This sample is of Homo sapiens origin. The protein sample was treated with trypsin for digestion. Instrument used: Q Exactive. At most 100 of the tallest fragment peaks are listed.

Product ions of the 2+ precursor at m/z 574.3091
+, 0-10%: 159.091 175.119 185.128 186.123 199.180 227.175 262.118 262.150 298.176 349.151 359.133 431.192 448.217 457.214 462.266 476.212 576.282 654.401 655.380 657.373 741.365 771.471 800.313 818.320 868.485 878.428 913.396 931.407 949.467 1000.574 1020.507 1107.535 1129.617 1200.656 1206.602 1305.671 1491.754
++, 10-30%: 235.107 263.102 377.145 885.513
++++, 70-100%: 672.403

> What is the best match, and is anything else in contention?
DFNVPLSISR
Certainty: high, 99%

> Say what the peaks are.
672.403 is y6, 377.145 is b3, 235.107 is a2, 263.102 is b2, 885.513 is y8, 771.471 is y7, 655.380 is y6-NH3, 462.266 is y4, 476.212 is b4, 175.119 is y1, 868.485 is y8-NH3, 448.217 is a4, 349.151 is a3, 359.133 is b3-H2O, 262.150 is y2, 262.118 is internal-FN, 298.176 is internal-PLS

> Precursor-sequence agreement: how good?
Calculation gives m/z 574.3089, hence an error of +0.3 ppm.